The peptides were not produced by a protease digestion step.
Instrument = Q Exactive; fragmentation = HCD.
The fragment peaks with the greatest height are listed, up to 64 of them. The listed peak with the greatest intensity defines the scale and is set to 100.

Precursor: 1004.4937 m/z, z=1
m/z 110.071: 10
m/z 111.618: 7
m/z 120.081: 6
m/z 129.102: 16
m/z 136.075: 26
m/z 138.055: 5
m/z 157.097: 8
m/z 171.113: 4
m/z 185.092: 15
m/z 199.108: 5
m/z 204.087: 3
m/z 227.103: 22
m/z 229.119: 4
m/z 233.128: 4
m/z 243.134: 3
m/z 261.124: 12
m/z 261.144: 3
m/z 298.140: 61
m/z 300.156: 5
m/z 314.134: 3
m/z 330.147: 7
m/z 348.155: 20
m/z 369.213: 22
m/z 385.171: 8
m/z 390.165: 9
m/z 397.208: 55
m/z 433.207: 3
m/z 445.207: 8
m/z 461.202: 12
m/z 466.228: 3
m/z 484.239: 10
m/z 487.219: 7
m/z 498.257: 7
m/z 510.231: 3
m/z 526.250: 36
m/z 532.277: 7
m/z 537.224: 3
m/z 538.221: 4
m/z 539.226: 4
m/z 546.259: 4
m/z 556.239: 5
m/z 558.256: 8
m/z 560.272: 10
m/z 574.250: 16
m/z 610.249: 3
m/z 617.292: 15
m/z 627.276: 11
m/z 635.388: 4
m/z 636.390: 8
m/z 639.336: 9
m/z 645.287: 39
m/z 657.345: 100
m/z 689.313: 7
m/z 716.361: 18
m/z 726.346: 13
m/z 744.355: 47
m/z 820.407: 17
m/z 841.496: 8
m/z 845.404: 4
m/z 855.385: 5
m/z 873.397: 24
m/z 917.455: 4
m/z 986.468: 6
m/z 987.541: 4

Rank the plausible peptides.
SPYPEAVEL (prob. 0.99)

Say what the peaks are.
immonium Y (136.08) | a2 (157.10) | AV internal (171.11) | b2 (185.09) | PE-CO internal (199.11) | PE internal (227.10) | VE internal (229.12) | PY-CO internal (233.13) | y2-H2O (243.13) | PY internal (261.12) | y2 (261.14) | PEA internal (298.14) | EAV internal (300.16) | b3 (348.16) | YPE internal (390.17) | PEAV internal (397.21) | b4 (445.21) | YPEA internal (461.20) | PYPE internal (487.22) | PEAVE internal (526.25) | a5 (546.26) | b5-H2O (556.24) | PYPEA internal (558.26) | b5 (574.25) | a6 (617.29) | b6-H2O (627.28) | y6-H2O (639.34) | b6 (645.29) | y6 (657.35) | a7 (716.36) | b7-H2O (726.35) | b7 (744.36) | y7 (820.41) | a8 (845.40) | b8-H2O (855.39) | b8 (873.40) | y8 (917.46)